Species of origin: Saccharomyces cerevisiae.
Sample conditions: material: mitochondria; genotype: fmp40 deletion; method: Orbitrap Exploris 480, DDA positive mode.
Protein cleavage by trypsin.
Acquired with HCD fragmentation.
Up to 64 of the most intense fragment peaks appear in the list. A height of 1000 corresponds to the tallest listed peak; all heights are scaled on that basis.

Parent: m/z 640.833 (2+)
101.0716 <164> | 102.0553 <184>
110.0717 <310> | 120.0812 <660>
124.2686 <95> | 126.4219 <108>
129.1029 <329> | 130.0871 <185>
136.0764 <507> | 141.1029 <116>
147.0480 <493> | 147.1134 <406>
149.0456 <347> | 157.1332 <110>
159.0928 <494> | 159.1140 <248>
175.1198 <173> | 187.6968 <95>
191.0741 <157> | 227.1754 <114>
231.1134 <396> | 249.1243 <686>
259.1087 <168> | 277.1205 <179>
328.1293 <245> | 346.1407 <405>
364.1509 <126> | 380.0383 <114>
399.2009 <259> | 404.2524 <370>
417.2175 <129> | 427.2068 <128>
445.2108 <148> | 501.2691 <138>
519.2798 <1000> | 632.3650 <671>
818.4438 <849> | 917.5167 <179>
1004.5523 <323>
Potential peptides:
1. EFSVWLN(deam)GTVK: 0.99
Formula: C60H89N13O18 | Calculated monoisotopic mass: 1279.6449 Da | Intensity explained: 64% | Source protein: Mitochondrial 15S rRNA processing factor CCM1 (CCM1, P48237) | Species: Saccharomyces cerevisiae
Assigned peaks: 519.2798 -> y5, 818.4438 -> y7, 249.1243 -> a2, 632.3650 -> y6, 120.0812 -> immonium F, 159.0928 -> immonium W, 147.1134 -> y1, 346.1407 -> b3-H2O, 404.2524 -> y4, 129.1029 -> y1-H2O, 1004.5523 -> y9, 130.0871 -> y1-NH3, 102.0553 -> a1, 277.1205 -> b2, 917.5167 -> y8, 259.1087 -> b2-H2O, 445.2108 -> b4-H2O, 501.2691 -> y5-H2O, 364.1509 -> b3